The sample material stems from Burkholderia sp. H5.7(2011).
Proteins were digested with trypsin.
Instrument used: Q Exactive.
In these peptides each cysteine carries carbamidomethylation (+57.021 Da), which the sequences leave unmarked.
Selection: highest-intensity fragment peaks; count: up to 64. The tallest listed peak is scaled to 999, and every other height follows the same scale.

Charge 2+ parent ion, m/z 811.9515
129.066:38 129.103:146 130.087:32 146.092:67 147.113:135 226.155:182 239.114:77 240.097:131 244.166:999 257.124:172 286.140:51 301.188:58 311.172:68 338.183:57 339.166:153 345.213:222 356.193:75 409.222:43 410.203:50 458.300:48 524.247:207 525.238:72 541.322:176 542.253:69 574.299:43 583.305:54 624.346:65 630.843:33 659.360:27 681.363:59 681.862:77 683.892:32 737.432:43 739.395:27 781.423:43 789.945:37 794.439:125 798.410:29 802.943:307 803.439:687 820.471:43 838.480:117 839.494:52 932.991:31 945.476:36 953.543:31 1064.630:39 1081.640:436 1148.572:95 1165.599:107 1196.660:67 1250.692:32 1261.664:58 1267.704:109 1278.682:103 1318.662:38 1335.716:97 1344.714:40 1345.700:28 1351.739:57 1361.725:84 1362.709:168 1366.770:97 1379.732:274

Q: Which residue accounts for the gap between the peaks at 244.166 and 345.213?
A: gap=101.047; residue=threonine (T); residue mass=101.048

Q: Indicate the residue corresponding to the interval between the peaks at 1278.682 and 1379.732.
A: Observed 101.050, residue mass 101.048, matched to threonine (T).

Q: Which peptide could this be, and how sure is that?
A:
1. QQVADPLRQEITPK, 0.99

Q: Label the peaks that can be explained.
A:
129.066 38 ?
129.103 146 y1-H2O
130.087 32 y1-NH3
146.092 67 ?
147.113 135 y1
226.155 182 y2-H2O
239.114 77 b2-H2O
240.097 131 b2-NH3
244.166 999 y2
257.124 172 b2
286.140 51 int VAD
301.188 58 ?
311.172 68 ?
338.183 57 b3-H2O
339.166 153 b3-NH3
345.213 222 y3
356.193 75 b3
409.222 43 b4-H2O
410.203 50 b4-NH3
458.300 48 y4
524.247 207 b5-H2O
525.238 72 ?
541.322 176 y9++
542.253 69 b5
574.299 43 b10-H2O++
583.305 54 b10++
624.346 65 int PLRQE
630.843 33 b11-H2O++
659.360 27 ?
681.363 59 b12-H2O++
681.862 77 b12-NH3++
683.892 32 y12++
737.432 43 int PLRQEI
739.395 27 ?
781.423 43 ?
789.945 37 ?
794.439 125 ?
798.410 29 ?
802.943 307 parent-H2O++
803.439 687 parent-NH3++
820.471 43 ?
838.480 117 ?
839.494 52 ?
932.991 31 ?
945.476 36 ?
953.543 31 ?
1064.630 39 ?
1081.640 436 y9
1148.572 95 b10-NH3
1165.599 107 b10
1196.660 67 y10
1250.692 32 a11
1261.664 58 b11-NH3
1267.704 109 y11
1278.682 103 b11
1318.662 38 ?
1335.716 97 ?
1344.714 40 ?
1345.700 28 ?
1351.739 57 a12
1361.725 84 b12-H2O
1362.709 168 b12-NH3
1366.770 97 y12
1379.732 274 b12

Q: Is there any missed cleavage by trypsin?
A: Count: 1. Location: after R8.

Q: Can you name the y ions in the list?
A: y1, y2, y3, y4, y9, y10, y11 and y12.

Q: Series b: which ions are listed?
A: b2, b3, b5, b10, b11 and b12.